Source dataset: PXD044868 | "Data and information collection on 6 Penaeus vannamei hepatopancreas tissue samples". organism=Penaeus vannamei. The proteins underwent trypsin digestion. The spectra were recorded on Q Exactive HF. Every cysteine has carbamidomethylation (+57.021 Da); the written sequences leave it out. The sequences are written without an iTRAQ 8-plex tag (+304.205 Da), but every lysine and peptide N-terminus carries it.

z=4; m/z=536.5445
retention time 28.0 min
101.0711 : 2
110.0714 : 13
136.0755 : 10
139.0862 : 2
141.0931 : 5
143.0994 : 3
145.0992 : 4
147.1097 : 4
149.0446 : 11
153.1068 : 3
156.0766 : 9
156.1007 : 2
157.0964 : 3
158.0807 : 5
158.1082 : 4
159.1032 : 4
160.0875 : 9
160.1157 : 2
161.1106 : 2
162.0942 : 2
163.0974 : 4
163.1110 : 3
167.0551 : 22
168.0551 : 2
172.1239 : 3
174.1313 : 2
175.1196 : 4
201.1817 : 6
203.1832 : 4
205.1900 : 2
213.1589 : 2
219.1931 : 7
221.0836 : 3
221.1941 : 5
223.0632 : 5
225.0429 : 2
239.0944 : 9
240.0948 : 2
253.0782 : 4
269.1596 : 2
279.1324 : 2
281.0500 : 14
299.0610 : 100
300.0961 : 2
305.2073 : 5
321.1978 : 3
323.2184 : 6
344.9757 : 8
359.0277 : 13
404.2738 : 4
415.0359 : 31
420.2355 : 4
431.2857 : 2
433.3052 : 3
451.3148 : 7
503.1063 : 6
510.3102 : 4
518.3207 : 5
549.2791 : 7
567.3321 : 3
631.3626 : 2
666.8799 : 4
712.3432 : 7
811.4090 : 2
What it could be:
- DEYVAQNPDSIRK | 0.90
Elemental formula: C79[13C]14H151N25[15N]2O30 | Intensity explained: 14% | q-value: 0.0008 | Protein: Lectin, mannose-binding, 1 (C7M84_019072, A0A423SFQ4) | Species: Penaeus vannamei | Neutral mass: 2142.149 Da | Residues whose order the peaks leave open: P8-D9, S10-R12
Peak annotations:
101.0711 : 2 = Imm-Q
110.0714 : 13 = ?
136.0755 : 10 = Imm-Y
139.0862 : 2 = ?
141.0931 : 5 = ?
143.0994 : 3 = ?
145.0992 : 4 = ?
147.1097 : 4 = ?
149.0446 : 11 = ?
153.1068 : 3 = ?
156.0766 : 9 = ?
156.1007 : 2 = ?
157.0964 : 3 = ?
158.0807 : 5 = ?
158.1082 : 4 = ?
159.1032 : 4 = ?
160.0875 : 9 = ?
160.1157 : 2 = ?
161.1106 : 2 = ?
162.0942 : 2 = ?
163.0974 : 4 = ?
163.1110 : 3 = ?
167.0551 : 22 = ?
168.0551 : 2 = ?
172.1239 : 3 = ?
174.1313 : 2 = ?
175.1196 : 4 = ?
201.1817 : 6 = ?
203.1832 : 4 = ?
205.1900 : 2 = ?
213.1589 : 2 = ?
219.1931 : 7 = ?
221.0836 : 3 = ?
221.1941 : 5 = ?
223.0632 : 5 = ?
225.0429 : 2 = ?
239.0944 : 9 = ?
240.0948 : 2 = ?
253.0782 : 4 = ?
269.1596 : 2 = ?
279.1324 : 2 = ?
281.0500 : 14 = ?
299.0610 : 100 = ?
300.0961 : 2 = ?
305.2073 : 5 = ?
321.1978 : 3 = ?
323.2184 : 6 = ?
344.9757 : 8 = ?
359.0277 : 13 = ?
404.2738 : 4 = y4^2
415.0359 : 31 = ?
420.2355 : 4 = b1
431.2857 : 2 = ?
433.3052 : 3 = y1-H2O
451.3148 : 7 = y1
503.1063 : 6 = ?
510.3102 : 4 = y6^2
518.3207 : 5 = ?
549.2791 : 7 = b2
567.3321 : 3 = y7^2
631.3626 : 2 = y8^2
666.8799 : 4 = y9^2
712.3432 : 7 = b3
811.4090 : 2 = b4